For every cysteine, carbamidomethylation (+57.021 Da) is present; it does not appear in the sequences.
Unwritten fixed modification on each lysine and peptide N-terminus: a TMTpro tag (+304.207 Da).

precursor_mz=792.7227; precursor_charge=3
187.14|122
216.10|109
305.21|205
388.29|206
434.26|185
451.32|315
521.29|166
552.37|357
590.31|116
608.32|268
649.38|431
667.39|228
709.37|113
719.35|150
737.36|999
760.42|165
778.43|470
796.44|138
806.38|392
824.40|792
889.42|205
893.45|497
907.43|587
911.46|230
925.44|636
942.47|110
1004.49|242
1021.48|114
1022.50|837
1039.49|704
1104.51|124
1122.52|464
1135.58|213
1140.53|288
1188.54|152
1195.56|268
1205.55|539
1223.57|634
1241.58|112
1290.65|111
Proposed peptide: not identified
Measured neutral mass: 2375.146 Da

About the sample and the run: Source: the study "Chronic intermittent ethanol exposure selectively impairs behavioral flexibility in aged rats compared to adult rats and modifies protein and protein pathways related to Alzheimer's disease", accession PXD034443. The sample was taken from Rattus norvegicus. Conditions of this sample: material: hippocampus; time: young adult (8 weeks old at start); tmt mix: ethanol gavage and water gavage rats; fraction: 24. Protein cleavage by trypsin. Acquired on Q Exactive HF.